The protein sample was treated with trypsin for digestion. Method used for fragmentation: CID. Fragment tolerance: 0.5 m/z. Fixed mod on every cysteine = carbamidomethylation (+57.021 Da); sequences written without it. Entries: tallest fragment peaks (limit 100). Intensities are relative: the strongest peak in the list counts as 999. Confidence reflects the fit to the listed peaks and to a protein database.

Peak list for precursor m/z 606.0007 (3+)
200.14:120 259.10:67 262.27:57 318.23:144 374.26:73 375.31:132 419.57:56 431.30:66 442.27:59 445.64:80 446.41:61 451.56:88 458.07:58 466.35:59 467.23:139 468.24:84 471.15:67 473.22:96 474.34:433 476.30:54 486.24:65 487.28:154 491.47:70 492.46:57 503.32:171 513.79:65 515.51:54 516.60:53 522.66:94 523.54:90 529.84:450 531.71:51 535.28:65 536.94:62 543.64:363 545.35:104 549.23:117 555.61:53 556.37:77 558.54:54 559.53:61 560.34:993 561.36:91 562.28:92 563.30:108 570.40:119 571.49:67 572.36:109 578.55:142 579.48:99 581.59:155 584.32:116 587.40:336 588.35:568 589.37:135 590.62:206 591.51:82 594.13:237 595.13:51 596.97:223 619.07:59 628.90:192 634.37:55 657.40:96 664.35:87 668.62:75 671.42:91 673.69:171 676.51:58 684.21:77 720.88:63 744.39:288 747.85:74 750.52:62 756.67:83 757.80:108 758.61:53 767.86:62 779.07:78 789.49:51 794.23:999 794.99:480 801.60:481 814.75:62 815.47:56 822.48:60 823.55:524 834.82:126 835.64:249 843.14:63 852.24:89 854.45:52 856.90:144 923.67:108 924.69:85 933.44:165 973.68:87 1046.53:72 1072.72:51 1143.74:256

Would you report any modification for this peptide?
No.

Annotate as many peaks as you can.
y(4) at 503.32; b(11)^2 at 536.94; y(5) at 560.34; y(5) isotope at 561.36; b(6)-H2O or b(12)-H2O^2 at 563.30; b(12)^2 at 572.36; b(6) at 581.59; b(13)^2 at 628.90; b(14)^2 at 657.40; b(7) at 668.62; y(6) at 673.69; y(7) at 744.39; b(16)^2 at 779.07; y(8) at 815.47; y(16)^2 at 823.55; b(17)^2 at 835.64; b(9) at 854.45; b(11) at 1072.72; b(12) at 1143.74

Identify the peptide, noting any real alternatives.
VAPSILSADFAALGNEIK (0.99)

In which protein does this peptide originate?
Ribulose-phosphate 3-epimerase (rpe, O34557), residues 4 to 21.

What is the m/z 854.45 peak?
The m/z 854.45 peak is b(9), meaning the first 9 residues (VAPSILSAD), charge 1+.

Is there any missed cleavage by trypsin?
Missed cleavages: none.